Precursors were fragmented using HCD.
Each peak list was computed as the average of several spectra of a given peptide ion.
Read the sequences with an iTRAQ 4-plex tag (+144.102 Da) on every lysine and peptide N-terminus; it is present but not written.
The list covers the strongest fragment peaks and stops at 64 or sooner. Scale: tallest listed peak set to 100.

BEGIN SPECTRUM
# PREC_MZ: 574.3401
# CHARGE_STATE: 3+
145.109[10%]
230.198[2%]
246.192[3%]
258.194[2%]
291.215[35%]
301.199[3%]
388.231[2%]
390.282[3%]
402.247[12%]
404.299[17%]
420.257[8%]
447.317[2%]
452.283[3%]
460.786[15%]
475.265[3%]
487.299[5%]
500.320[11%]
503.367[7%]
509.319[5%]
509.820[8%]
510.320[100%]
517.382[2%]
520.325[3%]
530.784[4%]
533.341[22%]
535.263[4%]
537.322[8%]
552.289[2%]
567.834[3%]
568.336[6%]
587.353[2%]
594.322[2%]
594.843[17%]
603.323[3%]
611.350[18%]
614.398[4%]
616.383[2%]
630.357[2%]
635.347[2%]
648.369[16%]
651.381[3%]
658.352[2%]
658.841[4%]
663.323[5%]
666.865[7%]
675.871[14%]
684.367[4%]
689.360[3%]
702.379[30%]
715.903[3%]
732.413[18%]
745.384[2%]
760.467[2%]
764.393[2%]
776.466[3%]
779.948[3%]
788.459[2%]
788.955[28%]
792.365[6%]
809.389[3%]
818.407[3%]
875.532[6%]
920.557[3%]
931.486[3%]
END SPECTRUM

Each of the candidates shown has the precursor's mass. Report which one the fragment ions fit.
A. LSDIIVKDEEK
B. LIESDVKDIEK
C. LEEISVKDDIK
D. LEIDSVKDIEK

Chosen: B (LIESDVKDIEK).

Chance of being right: 0.99
Assigned peaks: whole tag 145.109, a1+ 230.198, b1+ 258.194, y1+ 291.215, internal KD 388.231, y2-H2O+ 402.247, y2+ 420.257, y5++ 460.786, internal DVK 487.299, b3+ 500.320, y6++ 510.320, y3+ 533.341, b7++ 537.322, y7++ 567.834, precursor-H2O+++ 568.336, b4+ 587.353, b8++ 594.843, y8++ 611.350, y4-H2O+ 630.357, y4+ 648.369, b9++ 651.381, y9-H2O++ 666.865, y9++ 675.871, b5-H2O+ 684.367, b5+ 702.379, b10++ 715.903, y10++ 732.413, y5+ 920.557